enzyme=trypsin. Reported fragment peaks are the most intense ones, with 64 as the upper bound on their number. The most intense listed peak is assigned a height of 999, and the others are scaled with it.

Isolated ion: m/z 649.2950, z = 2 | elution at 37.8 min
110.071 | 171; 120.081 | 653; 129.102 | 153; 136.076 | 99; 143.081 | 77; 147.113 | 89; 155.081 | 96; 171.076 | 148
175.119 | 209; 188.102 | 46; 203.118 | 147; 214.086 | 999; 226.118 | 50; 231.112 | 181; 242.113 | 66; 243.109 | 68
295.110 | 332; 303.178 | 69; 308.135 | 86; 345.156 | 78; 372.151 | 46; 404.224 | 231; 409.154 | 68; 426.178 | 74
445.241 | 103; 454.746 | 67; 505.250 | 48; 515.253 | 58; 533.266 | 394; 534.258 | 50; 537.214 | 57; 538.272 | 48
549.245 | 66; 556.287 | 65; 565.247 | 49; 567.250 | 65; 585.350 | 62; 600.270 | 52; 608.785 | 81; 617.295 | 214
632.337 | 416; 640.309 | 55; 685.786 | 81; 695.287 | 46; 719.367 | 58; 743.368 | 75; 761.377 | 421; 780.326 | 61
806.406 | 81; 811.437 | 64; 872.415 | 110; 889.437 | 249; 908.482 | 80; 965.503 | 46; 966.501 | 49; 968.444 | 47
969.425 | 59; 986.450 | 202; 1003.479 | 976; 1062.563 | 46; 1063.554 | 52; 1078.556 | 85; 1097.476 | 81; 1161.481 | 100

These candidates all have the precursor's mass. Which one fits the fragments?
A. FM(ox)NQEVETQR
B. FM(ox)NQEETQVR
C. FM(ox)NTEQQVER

Answer: A

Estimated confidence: near certain, 99%
Explained peaks:
- 120.081: imm(F)
- 175.119: y(1)
- 231.112: b(2)-64
- 243.109: int NQ
- 295.110: b(2)
- 303.178: y(2)
- 345.156: b(3)-64
- 372.151: int NQE
- 404.224: y(3)
- 409.154: b(3)
- 515.253: y(4)-18
- 533.266: y(4)
- 537.214: b(4)
- 567.250: y(9)-17^2
- 617.295: precursor-64^2
- 632.337: y(5)
- 743.368: y(6)-18
- 761.377: y(6)
- 872.415: y(7)-17
- 889.437: y(7)
- 986.450: y(8)-17
- 1003.479: y(8)